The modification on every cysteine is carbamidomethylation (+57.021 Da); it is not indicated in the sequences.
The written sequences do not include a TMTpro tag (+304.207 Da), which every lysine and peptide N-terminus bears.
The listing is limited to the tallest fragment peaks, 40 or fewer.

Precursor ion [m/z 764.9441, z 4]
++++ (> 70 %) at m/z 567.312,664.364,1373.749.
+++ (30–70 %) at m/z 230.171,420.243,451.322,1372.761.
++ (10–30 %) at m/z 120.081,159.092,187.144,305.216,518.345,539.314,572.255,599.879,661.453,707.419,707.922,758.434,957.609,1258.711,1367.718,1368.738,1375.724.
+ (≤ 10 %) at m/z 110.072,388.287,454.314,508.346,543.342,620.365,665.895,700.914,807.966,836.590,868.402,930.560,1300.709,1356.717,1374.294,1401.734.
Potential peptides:
1) KVAQYMADVLEDSKDK | 90%
Calculated mass: 3055.7370 Da
Precursor mass error: +3.4 ppm
Matched intensity: 16%
Observed mass: 3055.747 Da
Fragment matches: y1 = 451.322, b8++ = 758.434, cleaved tag = 305.216, b5++ = 599.879, b4++ = 518.345, b3++ = 454.314, y4++ = 543.342, b7++ = 700.914, b9++ = 807.966, b2 = 836.590

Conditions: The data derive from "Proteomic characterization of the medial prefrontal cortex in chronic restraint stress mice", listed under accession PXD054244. The sample material stems from Mus musculus. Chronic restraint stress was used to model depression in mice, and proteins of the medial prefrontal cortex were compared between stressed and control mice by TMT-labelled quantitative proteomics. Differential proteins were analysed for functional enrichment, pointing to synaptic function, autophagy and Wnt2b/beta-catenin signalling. Recorded for this sample: material: medial prefrontal cortex. The sample was digested using trypsin. The instrument in this experiment was Orbitrap Fusion Lumos.